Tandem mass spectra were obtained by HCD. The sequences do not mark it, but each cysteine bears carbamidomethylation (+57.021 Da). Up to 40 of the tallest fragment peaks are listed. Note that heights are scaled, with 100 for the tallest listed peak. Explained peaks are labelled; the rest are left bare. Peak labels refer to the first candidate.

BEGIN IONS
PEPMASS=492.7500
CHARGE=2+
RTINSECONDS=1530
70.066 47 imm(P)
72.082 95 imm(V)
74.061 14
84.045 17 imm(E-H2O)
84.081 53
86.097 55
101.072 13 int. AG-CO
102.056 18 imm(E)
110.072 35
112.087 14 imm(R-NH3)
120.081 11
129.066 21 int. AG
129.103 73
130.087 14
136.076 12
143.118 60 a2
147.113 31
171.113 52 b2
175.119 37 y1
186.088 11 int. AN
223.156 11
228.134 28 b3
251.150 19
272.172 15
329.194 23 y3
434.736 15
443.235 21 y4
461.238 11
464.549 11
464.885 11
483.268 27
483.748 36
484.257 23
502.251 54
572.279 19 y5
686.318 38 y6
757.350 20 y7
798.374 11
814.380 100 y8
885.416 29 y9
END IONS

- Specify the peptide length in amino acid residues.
  10 residues in total.

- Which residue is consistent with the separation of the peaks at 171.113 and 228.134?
  A difference of 57.021 is observed; it matches glycine (G), residue mass 57.021.

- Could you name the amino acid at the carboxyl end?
  Arginine (R)

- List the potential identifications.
  VAGANENPGR [0.99]

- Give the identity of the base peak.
  What appears at m/z 814.380 is y8, namely the last 8 residues (GANENPGR), charge 1+.

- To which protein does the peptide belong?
  Protein KTI12 homolog (KTI12, Q96EK9), residues 119 to 128.

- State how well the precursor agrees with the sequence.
  With a calculated m/z of 492.7465, the error comes to +7.1 ppm.